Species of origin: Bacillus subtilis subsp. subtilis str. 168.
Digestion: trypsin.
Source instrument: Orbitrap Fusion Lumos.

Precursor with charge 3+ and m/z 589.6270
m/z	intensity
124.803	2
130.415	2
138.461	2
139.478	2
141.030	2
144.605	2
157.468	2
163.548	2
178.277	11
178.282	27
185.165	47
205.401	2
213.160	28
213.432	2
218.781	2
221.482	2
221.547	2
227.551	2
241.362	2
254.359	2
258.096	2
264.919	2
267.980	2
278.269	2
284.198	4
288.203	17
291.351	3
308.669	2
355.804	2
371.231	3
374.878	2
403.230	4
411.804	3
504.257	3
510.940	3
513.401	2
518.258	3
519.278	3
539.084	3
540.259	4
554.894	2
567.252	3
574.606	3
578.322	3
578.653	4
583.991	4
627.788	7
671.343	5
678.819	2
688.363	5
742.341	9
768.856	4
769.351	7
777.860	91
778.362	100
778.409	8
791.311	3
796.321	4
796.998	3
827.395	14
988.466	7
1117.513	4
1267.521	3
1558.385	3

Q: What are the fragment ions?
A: 144.605 (y2²⁺), 185.165 (a2), 213.160 (b2), 284.198 (b3), 288.203 (y2), 403.230 (y3), 518.258 (y4), 540.259 (b11²⁺), 627.788 (y11²⁺), 688.363 (y6), 742.341 (y14²⁺), 768.856 (y15-H2O²⁺), 769.351 (y15-NH3²⁺), 777.860 (y15²⁺), 778.362 (y15²⁺+i), 827.395 (y16²⁺), 988.466 (y9), 1117.513 (y10)

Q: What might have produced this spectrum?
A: IVAGATHENDAGLDDLR
Probability: 0.99

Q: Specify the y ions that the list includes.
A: y2, y3, y4, y6, y9, y10, y11, y14, y15 and y16.

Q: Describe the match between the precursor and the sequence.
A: The computed m/z is 589.6271; the error is therefore -0.2 ppm.